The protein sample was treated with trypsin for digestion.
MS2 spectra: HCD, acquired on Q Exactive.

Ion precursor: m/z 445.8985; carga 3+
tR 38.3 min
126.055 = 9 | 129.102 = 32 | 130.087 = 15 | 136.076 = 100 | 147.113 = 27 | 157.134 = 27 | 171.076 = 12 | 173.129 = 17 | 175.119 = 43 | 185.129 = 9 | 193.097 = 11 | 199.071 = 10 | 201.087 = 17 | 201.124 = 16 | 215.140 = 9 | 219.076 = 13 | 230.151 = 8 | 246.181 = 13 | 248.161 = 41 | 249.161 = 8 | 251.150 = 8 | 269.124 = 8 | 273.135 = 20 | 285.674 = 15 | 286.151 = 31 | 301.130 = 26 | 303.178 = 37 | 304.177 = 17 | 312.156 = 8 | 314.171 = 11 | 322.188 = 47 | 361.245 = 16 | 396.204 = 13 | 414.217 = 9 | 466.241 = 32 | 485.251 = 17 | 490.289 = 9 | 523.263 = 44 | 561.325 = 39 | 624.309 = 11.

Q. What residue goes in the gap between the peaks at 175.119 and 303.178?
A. A gap of 128.059 fits glutamine (Q), residue mass 128.059.

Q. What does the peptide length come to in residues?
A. Length: 11 residues.

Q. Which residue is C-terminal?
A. Arginine, written R.

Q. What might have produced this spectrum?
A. AIHYLNTGYQR [0.99]

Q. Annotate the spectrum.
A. y1 = 175.119; y2 = 303.178; y3 = 466.241; y4 = 523.263; y5 = 624.309; b2 = 185.129; b3 = 322.188; b4 = 485.251; y2-NH3 = 286.151; b3-H2O = 304.177; a2 = 157.134; int IH = 251.150; int HY-CO = 273.135; int HY = 301.130; int IHY = 414.217; Imm-Y = 136.076